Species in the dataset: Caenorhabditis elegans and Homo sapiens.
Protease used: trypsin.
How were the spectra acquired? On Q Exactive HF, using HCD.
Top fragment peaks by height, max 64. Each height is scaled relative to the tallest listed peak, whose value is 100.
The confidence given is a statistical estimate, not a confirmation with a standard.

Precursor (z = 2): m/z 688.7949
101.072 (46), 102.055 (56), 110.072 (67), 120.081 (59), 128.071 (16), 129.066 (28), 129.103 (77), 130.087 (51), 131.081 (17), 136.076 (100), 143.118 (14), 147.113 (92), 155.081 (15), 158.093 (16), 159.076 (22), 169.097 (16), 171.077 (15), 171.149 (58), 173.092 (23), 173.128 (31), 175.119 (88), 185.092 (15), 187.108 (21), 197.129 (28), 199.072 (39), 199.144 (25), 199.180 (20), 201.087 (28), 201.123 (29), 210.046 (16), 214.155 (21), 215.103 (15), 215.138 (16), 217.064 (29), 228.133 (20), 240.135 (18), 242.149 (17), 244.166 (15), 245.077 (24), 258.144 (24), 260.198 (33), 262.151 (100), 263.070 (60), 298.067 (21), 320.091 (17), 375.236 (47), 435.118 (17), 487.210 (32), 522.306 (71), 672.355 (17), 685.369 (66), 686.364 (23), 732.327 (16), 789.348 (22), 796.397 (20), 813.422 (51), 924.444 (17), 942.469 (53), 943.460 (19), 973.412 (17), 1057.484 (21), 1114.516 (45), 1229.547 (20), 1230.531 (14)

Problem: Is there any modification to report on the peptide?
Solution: Yes, it has oxidation on M1 and deamidation on N2.

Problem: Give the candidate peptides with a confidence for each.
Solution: M[Oxidation]N[Deamidated]GDEQYFISR (confidence 99%)

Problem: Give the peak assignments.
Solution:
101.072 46 imm(Q)
102.055 56 imm(E)
110.072 67 ?
120.081 59 imm(F)
128.071 16 ?
129.066 28 ?
129.103 77 ?
130.087 51 ?
131.081 17 ?
136.076 100 imm(Y)
143.118 14 ?
147.113 92 ?
155.081 15 ?
158.093 16 y1-NH3
159.076 22 ?
169.097 16 ?
171.077 15 ?
171.149 58 ?
173.092 23 ?
173.128 31 internal IS-CO
175.119 88 y1
185.092 15 ?
187.108 21 ?
197.129 28 ?
199.072 39 b2-CH4SO
199.144 25 ?
199.180 20 ?
201.087 28 ?
201.123 29 internal IS
210.046 16 ?
214.155 21 ?
215.103 15 ?
215.138 16 ?
217.064 29 ?
228.133 20 ?
240.135 18 ?
242.149 17 ?
244.166 15 ?
245.077 24 internal DE
258.144 24 ?
260.198 33 ?
262.151 100 y2
263.070 60 b2
298.067 21 ?
320.091 17 b3
375.236 47 y3
435.118 17 b4
487.210 32 ?
522.306 71 y4
672.355 17 ?
685.369 66 y5
686.364 23 ?
732.327 16 ?
789.348 22 ?
796.397 20 y6-NH3
813.422 51 y6
924.444 17 ?
942.469 53 y7
943.460 19 ?
973.412 17 ?
1057.484 21 ?
1114.516 45 y9
1229.547 20 y10
1230.531 14 ?